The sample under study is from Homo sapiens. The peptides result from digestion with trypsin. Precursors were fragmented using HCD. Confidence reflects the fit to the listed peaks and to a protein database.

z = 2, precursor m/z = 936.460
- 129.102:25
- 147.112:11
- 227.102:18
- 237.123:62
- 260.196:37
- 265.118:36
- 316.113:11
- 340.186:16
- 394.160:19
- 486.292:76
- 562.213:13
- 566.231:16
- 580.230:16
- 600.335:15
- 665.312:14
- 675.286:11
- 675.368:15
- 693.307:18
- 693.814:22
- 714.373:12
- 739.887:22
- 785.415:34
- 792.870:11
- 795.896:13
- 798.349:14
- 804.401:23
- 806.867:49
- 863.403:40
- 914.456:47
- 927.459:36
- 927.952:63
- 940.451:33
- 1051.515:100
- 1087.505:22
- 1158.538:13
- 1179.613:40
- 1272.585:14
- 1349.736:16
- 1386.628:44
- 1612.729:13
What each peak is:
- 129.10: y1-H2O
- 147.11: y1
- 227.10: PQ(deam) internal
- 237.12: a2
- 260.20: y2
- 265.12: b2
- 316.11: EEG internal
- 340.19: PQ(deam)L internal
- 394.16: b3
- 486.29: y4
- 562.21: b5-H2O
- 580.23: b5
- 600.34: y5
- 665.31: a6
- 675.37: y12++
- 693.31: b6
- 693.81: b12++
- 714.37: y6
- 739.89: y13++
- 785.42: y7
- 795.90: y14-NH3++
- 798.35: b14-NH3++
- 804.40: y14++
- 806.87: b14++
- 863.40: b15++
- 914.46: y8
- 927.46: p-H2O++
- 927.95: p-NH3++
- 940.45: b8-H2O
- 1051.52: y9
- 1087.51: b9
- 1158.54: b10
- 1179.61: y10
- 1272.59: b11
- 1349.74: y12
- 1386.63: b12
- 1612.73: b14
Leading candidate: TYEEGLKHEANNPQ(deam)LK
Estimated confidence: 99%
PTMs: deamidation on Q14
Elemental formula: C81H126N22O29
Theoretical neutral mass: 1870.9061 Da
Bonds covered: 13 of 15
Species: Homo sapiens